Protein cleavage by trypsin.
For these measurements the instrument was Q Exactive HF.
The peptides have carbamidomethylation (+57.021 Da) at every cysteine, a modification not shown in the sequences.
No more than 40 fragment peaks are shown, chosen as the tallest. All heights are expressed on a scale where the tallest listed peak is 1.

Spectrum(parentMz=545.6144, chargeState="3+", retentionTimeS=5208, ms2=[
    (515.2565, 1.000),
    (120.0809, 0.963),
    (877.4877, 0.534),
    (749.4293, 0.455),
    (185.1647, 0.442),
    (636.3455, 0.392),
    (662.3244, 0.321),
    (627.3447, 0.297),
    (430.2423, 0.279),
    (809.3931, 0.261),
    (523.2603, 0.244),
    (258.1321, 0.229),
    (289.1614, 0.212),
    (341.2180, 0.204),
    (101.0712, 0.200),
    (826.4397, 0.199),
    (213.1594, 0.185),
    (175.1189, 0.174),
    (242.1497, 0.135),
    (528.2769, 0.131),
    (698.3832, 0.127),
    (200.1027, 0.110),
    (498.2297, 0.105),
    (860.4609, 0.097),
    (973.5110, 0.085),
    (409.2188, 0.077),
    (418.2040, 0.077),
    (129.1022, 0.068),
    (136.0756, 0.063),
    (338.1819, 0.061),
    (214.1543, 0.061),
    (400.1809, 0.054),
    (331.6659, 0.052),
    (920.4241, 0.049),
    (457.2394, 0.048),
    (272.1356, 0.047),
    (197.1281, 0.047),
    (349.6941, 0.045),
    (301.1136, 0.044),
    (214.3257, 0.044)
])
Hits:
* KVNDAVAQFFPENR, 0.99
Formula: C73H111N21O22; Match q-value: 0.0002; Measured neutral mass: 1633.821 Da
Interpreted peaks: 101.0712 = imm(Q) | 120.0809 = imm(F) | 175.1189 = y1 | 200.1027 = internal AQ | 242.1497 = internal AVA | 258.1321 = y4++ | 272.1356 = y2-NH3 | 289.1614 = y2 | 301.1136 = internal NDA | 331.6659 = y5++ | 349.6941 = b7++ | 400.1809 = internal VNDA | 418.2040 = y3 | 457.2394 = b4 | 498.2297 = y4-NH3 | 515.2565 = y4 | 528.2769 = b5 | 627.3447 = b6 | 662.3244 = y5 | 698.3832 = b7 | 809.3931 = y6 | 826.4397 = b8 | 920.4241 = y7-NH3 | 973.5110 = b9